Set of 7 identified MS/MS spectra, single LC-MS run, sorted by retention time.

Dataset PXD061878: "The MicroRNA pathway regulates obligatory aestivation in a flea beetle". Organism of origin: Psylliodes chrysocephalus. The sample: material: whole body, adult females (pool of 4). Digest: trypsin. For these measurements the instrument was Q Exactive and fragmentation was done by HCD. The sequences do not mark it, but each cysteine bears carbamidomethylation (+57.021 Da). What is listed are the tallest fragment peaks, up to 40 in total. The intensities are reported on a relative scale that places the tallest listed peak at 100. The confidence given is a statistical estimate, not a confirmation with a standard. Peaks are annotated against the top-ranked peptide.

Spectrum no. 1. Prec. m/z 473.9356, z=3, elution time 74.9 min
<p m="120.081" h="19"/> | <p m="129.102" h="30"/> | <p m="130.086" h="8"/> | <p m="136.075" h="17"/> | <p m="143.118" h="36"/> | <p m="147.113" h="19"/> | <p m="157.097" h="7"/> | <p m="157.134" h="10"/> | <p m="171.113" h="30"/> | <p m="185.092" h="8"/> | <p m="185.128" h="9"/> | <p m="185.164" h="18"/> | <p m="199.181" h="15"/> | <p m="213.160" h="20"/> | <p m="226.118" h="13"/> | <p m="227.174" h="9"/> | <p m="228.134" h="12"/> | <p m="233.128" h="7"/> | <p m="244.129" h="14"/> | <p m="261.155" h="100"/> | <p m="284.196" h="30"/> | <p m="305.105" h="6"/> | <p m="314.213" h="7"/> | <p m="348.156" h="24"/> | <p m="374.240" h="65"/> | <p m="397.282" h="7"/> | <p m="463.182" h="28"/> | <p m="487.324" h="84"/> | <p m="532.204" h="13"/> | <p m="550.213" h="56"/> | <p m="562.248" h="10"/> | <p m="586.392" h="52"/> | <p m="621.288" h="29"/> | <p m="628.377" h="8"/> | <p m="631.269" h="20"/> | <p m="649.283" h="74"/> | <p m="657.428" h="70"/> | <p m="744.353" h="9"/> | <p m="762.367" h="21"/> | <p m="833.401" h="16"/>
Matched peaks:
- 147.113: y1 +K
- 261.155: y2 +N
- 374.240: y3 +I
- 487.324: y4 +L
- 586.392: y5 +V
- 657.428: y6 +A
- 185.092: b2 +SP
- 348.156: b3 +Y
- 550.213: b5 +SD
- 649.283: b6 +V
- 762.367: b7 +L
- 833.401: b8 +A
- 129.102: y1-18
- 130.086: y1-17
- 244.129: y2-17
- 532.204: b5-18
- 631.269: b6-18
- 744.353: b7-18
- 157.097: a2
- 621.288: a6
- 143.118: AV-28 internal
- 157.134: LA-28 internal
- 171.113: AV internal
- 185.128: LA internal
- 185.164: VL-28 internal
- 199.181: LI-28 internal
- 213.160: VL internal
- 227.174: LI internal
- 228.134: IN internal
- 284.196: VLA internal
- 397.282: LAVL internal
- 463.182: PYSD internal
- 562.248: PYSDV internal
- 136.075: imm Y
Candidates:
1. SPYSDVLAVLINK at M+1 (98%)
Molecular formula: C65H107N15O20 | Bonds covered: 10 of 12 | Protein: Isopentenyl diphosphate synthase (ids3, A0A140AZ60)

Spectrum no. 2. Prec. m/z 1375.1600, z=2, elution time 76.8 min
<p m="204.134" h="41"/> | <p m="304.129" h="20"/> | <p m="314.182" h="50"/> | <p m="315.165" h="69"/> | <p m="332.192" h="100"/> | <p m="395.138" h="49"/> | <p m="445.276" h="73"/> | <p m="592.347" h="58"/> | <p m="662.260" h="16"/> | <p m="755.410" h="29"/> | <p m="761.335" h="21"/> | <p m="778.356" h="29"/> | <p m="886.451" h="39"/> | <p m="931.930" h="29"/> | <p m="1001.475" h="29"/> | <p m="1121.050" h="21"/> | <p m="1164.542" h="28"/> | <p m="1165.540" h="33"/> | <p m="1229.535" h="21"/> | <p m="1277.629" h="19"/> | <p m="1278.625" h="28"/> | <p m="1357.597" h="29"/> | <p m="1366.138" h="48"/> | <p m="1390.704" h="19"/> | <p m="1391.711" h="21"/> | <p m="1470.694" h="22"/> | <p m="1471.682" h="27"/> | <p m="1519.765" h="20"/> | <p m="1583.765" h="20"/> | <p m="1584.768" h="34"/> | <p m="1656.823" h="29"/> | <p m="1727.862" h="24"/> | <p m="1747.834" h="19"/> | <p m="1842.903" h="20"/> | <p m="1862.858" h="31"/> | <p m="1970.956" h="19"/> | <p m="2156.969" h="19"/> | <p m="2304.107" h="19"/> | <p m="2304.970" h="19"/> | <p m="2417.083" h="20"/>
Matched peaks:
- 204.134: y2 +GK
- 332.192: y3 +Q
- 445.276: y4 +I
- 592.347: y5 +F
- 755.410: y6 +Y
- 886.451: y7 +M
- 1001.475: y8 +D
- 1164.542: y9 +Y
- 1277.629: y10 +L
- 1390.704: y11 +L
- 1519.765: y12 +Q(deam)
- 1656.823: y13 +H
- 1727.862: y14 +A
- 1842.903: y15 +D
- 1970.956: y16 +Q
- 1121.050: y19^2+ +GNV
- 395.138: b3 +SFC
- 778.356: b7
- 1229.535: b11
- 1471.682: b13 +Q(deam)L
- 1584.768: b14 +L
- 1747.834: b15 +Y
- 1862.858: b16 +D
- 931.930: b16^2+
- 2156.969: b18 +MY
- 2417.083: b20 +FI
- 314.182: y3-18
- 315.165: y3-17
- 662.260: b6-17
- 761.335: b7-17
- 1366.138: parent-17^2+
- 1165.540: y9 iso1
- 1278.625: y10 iso1
- 1391.711: y11 iso1
Candidates:
1. SFCLGNVQDAHQ(deam)LLYDMYFIQGK at M+1 (90%)
Molecular formula: C124H182N30O37S2 | Bonds covered: 17 of 22 | Protein: Saposin B-type domain-containing protein (PSYICH_LOCUS3014, A0A9P0G9G7)

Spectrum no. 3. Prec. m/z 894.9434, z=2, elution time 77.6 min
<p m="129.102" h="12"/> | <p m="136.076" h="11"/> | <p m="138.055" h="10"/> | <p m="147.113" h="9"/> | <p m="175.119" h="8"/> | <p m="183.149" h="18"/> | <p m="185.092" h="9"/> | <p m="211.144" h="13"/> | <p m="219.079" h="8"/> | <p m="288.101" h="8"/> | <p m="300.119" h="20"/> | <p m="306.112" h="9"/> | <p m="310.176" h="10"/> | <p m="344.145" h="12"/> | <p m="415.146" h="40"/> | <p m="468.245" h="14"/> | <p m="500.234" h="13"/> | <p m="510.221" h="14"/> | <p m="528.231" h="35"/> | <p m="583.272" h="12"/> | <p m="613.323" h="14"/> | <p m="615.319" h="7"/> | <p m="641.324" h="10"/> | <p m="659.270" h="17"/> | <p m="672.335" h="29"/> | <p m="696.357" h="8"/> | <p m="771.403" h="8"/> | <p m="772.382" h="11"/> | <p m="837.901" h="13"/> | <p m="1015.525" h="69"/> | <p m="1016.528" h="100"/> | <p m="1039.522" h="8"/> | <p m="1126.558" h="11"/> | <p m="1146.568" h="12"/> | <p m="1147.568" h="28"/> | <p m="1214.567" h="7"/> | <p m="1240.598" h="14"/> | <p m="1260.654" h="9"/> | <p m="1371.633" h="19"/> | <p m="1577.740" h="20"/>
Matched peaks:
- 147.113: y1 +K
- 310.176: y2 +Y
- 468.245: y4 +GT
- 615.319: y5 +F
- 672.335: y6 +G
- 771.403: y7 +V
- 1015.525: y9 +PF
- 1146.568: y10 +M
- 211.144: b2 +LP
- 528.231: b5 +SDD
- 129.102: y1-18
- 510.221: b5-18
- 183.149: a2
- 500.234: a5
- 300.119: PSD internal
- 344.145: DDL internal
- 415.146: PSDD internal
- 659.270: PSDDLM internal
- 136.076: imm Y
- 1016.528: y9 iso1
- 1147.568: y10 iso1
Candidates:
1. LPSDDLMPFVGFGTYK at M+2 (99%)
Molecular formula: C84H123N17O24S | Bonds covered: 10 of 15 | Protein: NADP-dependent oxidoreductase domain-containing protein (PSYICH_LOCUS8373, A0A9P0GEQ4)

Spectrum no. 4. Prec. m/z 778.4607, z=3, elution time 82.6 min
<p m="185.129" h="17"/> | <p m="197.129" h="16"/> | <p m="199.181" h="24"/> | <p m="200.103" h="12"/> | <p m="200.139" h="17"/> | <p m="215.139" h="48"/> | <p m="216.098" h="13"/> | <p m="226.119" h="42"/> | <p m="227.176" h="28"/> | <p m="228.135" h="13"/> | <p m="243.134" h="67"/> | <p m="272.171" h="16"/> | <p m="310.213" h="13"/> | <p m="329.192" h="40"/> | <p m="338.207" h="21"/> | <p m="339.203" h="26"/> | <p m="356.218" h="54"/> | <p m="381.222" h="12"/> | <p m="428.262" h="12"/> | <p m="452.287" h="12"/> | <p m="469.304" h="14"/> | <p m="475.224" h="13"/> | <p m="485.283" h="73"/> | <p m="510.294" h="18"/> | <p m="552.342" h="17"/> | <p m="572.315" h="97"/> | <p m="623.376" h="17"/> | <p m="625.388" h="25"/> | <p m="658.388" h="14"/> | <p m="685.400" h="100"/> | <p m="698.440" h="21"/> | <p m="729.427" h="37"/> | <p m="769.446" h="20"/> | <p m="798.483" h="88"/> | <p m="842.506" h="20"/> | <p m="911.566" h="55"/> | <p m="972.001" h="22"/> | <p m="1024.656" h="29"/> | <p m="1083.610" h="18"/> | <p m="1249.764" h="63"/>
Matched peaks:
- 272.171: y2 +PR
- 329.192: y3 +G
- 428.262: y4 +V
- 485.283: y5 +G
- 572.315: y6 +S
- 685.400: y7 +L
- 798.483: y8 +L
- 911.566: y9 +L
- 1024.656: y10 +L
- 1249.764: y12 +PQ
- 625.388: y12^2+
- 243.134: b2 +EI
- 356.218: b3 +I
- 469.304: b4 +L
- 769.446: b8
- 1083.610: b11 +VNT
- 338.207: b3-18
- 552.342: b5-18
- 623.376: b6-18
- 215.139: a2
- 199.181: II-28 internal
- 200.103: AGA internal
- 216.098: NT internal
- 226.119: PQ internal
- 227.176: II internal
- 228.135: GAV internal
- 339.203: PQL internal
- 452.287: PQLL internal
Candidates:
1. EIILTAGAVNTPQLLLLSGVGPR at M+1 (99%)
Molecular formula: C105H182N28O31 | Bonds covered: 14 of 22 | Protein: Glucose-methanol-choline oxidoreductase N-terminal domain-containing protein (PSYICH_LOCUS8376, A0A9P0CWK8)

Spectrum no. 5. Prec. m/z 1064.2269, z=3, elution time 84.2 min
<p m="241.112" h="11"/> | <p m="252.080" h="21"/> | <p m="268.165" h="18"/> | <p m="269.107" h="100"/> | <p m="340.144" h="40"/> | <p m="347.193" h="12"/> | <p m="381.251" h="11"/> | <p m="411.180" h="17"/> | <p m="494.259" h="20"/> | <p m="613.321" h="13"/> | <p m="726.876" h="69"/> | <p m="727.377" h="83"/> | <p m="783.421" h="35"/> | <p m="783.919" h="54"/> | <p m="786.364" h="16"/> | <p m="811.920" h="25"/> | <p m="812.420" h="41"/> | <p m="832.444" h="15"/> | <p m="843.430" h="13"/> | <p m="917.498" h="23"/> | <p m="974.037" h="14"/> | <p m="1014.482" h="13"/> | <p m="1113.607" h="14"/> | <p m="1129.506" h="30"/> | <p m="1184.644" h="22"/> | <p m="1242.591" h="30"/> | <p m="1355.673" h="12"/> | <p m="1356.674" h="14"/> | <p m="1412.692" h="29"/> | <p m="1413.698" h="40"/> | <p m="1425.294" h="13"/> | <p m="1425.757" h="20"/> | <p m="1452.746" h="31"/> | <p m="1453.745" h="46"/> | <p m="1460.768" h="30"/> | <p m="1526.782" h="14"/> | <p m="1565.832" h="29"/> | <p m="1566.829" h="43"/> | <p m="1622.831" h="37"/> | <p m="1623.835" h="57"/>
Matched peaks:
- 347.193: y3 +AEK
- 494.259: y4 +F
- 786.364: y6 +YE
- 1014.482: y8 +DI
- 1129.506: y9 +D
- 1242.591: y10 +L
- 1355.673: y11 +L
- 1412.692: y12 +G
- 1622.831: y14 +PL
- 811.920: y14^2+
- 269.107: b2 +MH
- 340.144: b3 +A
- 411.180: b4 +A
- 843.430: b7 +YIR
- 1452.746: b14
- 726.876: b14^2+
- 1565.832: b15 +L
- 783.421: b15^2+
- 241.112: a2
- 268.165: PLG internal
- 381.251: LPLG internal
- 727.377: b14^2+ iso1
- 783.919: b15^2+ iso1
- 812.420: y14^2+ iso1
- 1356.674: y11 iso1
- 1413.698: y12 iso1
- 1453.745: b14 iso1
- 1566.829: b15 iso1
- 1623.835: y14 iso1
Candidates:
1. MHAAYIRPGGVALDLPLGLLDDIYEFAEK at M+3 (99%)
Molecular formula: C147H227N35O42S | Bonds covered: 14 of 28 | Protein: Complex I-49kD (PSYICH_LOCUS192, A0A9P0CHT5)

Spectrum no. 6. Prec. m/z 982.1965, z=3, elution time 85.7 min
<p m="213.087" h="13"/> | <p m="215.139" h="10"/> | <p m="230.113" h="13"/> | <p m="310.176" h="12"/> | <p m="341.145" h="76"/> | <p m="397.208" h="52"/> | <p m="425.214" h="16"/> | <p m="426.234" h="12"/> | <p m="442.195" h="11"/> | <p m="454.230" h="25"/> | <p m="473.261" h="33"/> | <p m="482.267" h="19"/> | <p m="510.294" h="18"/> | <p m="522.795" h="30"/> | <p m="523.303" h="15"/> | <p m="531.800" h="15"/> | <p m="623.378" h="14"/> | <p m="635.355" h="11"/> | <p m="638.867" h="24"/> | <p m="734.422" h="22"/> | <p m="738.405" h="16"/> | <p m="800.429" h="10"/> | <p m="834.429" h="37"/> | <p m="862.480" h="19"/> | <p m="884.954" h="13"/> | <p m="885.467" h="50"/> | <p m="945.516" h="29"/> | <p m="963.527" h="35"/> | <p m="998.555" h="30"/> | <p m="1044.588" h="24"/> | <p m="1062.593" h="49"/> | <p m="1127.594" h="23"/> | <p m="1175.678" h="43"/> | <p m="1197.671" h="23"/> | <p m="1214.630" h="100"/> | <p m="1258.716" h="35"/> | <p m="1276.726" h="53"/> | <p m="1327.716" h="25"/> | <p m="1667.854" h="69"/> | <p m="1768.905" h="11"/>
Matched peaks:
- 310.176: y2 +YK
- 397.208: y3 +S
- 510.294: y4 +I
- 623.378: y5 +L
- 738.405: y6 +D
- 885.467: y7 +F
- 998.555: y8 +I
- 1127.594: y9 +E
- 1214.630: y10 +S
- 1327.716: y11 +I
- 1667.854: y14 +PDQ
- 834.429: y14^2+
- 1768.905: y15 +T
- 884.954: y15^2+
- 425.214: b4
- 635.355: b6 +PI
- 734.422: b7 +V
- 862.480: b8 +Q
- 963.527: b9 +T
- 482.267: b9^2+
- 1062.593: b10 +V
- 531.800: b10^2+
- 1175.678: b11 +L
- 1276.726: b12 +T
- 638.867: b12^2+
- 945.516: b9-18
- 473.261: b9-18^2+
- 1044.588: b10-18
- 522.795: b10-18^2+
- 1258.716: b12-18
- 800.429: b15-17^2+
- 213.087: PD internal
- 215.139: LT internal
- 230.113: QT internal
- 341.145: PDQ internal
- 442.195: TPDQ internal
- 454.230: PDQI internal
Candidates:
1. LSSHPIVQTVLTPDQISEIFDLISYK at M+1 (99%)
Molecular formula: C135H215N31O42 | Bonds covered: 18 of 25 | Protein: Aminopeptidase (PSYICH_LOCUS8966, A0A9P0D0I1)

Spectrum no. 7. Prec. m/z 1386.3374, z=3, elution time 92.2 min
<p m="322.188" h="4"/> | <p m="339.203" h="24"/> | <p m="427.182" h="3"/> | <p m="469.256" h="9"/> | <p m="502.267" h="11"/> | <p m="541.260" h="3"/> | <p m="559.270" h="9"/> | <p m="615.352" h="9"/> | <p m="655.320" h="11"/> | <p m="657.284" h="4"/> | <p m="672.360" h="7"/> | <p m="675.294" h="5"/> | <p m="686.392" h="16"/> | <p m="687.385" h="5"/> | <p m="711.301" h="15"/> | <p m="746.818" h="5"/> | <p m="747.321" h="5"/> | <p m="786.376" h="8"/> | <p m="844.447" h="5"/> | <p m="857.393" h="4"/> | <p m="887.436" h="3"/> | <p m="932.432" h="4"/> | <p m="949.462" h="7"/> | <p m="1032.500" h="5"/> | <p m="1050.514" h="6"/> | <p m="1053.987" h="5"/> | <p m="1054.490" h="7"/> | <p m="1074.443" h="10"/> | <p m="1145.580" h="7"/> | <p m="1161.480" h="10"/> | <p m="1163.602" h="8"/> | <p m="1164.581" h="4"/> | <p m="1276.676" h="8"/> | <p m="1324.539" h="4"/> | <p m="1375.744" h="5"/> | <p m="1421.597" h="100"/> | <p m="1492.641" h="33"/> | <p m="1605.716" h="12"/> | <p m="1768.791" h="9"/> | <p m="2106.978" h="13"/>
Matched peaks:
- 322.188: y2 +FR
- 469.256: y3 +F
- 655.320: y5 +GE
- 786.376: y6 +M
- 857.393: y7 +A
- 1074.443: y9 +GC
- 1161.480: y10 +S
- 1324.539: y11 +Y
- 1421.597: y12 +P
- 711.301: y12^2+
- 1492.641: y13 +A
- 746.818: y13^2+
- 1605.716: y14 +L
- 1768.791: y15 +Y
- 2106.978: y18 +PLQ
- 1053.987: y18^2+
- 559.270: b6
- 672.360: b7 +I
- 949.462: b9 +NY
- 1050.514: b10 +T
- 1163.602: b11 +I
- 1276.676: b12 +I
- 1375.744: b13 +V
- 541.260: b6-18
- 932.432: b9-17
- 1032.500: b10-18
- 1145.580: b11-18
- 339.203: PLQ internal
- 502.267: PLQY internal
- 615.352: PLQYL internal
- 686.392: PLQYLA internal
- 747.321: y13^2+ iso1
- 1054.490: y18^2+ iso1
Candidates:
1. LTDTGAINYTIIVSATASDAAPLQYLAPYSGCAMGEFFR at M+1 (98%)
Molecular formula: C186H283N45O59S2 | Bonds covered: 20 of 38 | Protein: ATP synthase subunit alpha (PSYICH_LOCUS15136, A0A9P0DC57)